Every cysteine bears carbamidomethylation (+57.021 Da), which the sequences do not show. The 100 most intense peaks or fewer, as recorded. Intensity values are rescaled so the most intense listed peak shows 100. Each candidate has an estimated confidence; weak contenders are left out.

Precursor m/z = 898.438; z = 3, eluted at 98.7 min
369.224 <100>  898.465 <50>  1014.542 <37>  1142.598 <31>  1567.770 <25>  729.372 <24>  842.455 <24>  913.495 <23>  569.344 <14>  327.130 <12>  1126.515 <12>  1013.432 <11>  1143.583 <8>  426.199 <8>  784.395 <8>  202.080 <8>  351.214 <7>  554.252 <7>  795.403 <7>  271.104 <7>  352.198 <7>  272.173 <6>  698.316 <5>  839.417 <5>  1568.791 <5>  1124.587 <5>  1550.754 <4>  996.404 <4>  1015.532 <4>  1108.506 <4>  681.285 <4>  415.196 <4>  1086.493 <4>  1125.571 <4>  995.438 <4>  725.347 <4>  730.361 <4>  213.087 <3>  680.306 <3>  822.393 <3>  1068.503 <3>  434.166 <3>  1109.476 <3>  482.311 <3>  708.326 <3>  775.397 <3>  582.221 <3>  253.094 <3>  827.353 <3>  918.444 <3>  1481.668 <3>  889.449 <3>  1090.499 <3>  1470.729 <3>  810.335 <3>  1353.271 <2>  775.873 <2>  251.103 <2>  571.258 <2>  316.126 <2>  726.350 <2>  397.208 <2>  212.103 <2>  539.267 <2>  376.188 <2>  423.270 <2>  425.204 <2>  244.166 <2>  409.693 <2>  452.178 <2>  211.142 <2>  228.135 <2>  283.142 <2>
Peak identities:
b2 202.080
IP internal 211.142
PN[Deamidated] internal 213.087
VQ internal 228.135
SY internal 251.103
b3-H2O 271.104
y2 272.173
PN[Deamidated]N internal 327.130
y3-H2O 351.214
y3-NH3 352.198
y3 369.224
FVE internal 376.188
VEW internal 415.196
PN[Deamidated]NV internal 426.199
b4-H2O 434.166
b4 452.178
y4 482.311
y5 569.344
b5-NH3 582.221
b6-H2O 680.306
b6-NH3 681.285
b6 698.316
y6 729.372
y14-H2O++ 775.397
y14-NH3++ 775.873
y14++ 784.395
b7-NH3 810.335
b7 827.353
y7 842.455
y8 913.495
b8-H2O 995.438
b8-NH3 996.404
b8 1013.432
y9 1014.542
b9-H2O 1108.506
b9-NH3 1109.476
y10-H2O 1124.587
y10-NH3 1125.571
b9 1126.515
y10 1142.598
y13 1470.729
y14-NH3 1550.754
y14 1567.770
Assignment: NSSYFVEWIPN[Deamidated]NVQTALCSIPPR [0.50]; else NSSYFVEWIPNN[Deamidated]VQTALCSIPPR [0.45]

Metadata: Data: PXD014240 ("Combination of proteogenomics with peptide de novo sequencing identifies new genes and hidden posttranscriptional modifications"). The material is from Sordaria macrospora. Sample conditions: strain: R19027 (wild type); genotype: wild type; genome: PRJNA391581; material: mycelium; time: 7 days; medium: BMM liquid medium; method: trypsin digestion, pH 8. The protein sample was treated with trypsin for digestion.